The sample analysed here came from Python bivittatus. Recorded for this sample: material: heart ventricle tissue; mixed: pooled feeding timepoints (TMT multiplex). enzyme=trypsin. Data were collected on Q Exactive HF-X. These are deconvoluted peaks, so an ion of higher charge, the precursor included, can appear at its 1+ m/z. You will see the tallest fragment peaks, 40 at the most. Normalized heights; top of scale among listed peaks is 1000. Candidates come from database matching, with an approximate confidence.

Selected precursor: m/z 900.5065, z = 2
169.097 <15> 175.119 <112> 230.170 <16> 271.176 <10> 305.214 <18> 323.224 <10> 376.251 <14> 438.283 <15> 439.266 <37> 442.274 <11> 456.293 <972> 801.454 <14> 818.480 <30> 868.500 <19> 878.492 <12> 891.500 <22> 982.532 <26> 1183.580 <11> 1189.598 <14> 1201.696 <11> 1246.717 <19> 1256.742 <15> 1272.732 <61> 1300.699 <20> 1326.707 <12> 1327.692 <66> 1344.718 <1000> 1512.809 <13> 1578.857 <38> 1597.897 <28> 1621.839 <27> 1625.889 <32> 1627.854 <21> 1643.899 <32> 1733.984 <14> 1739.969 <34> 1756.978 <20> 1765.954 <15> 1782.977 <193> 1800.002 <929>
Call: [TMTpro]-AATNRPNSIDPALR
Reliability: 0.90
Other contenders: n/a
Mods: a TMTpro tag on the N-terminus
Molecular formula: C70[13C]7H131N23[15N]2O24
Explained intensity: 85%
Explained peaks: 1344.718 b10, 456.293 y4, 1800.002 prec, 175.119 y1, 1327.692 b10-17, 439.266 y4-17, 1625.889 b13, 818.480 b5, 1597.897 a13, 982.532 y9, 891.500 prec-18^2, 305.214 cleaved tag, 438.283 y4-18, 169.097 int. PA, 801.454 b5-17, 376.251 b1, 1512.809 b12, 1326.707 b10-18, 271.176 y2-17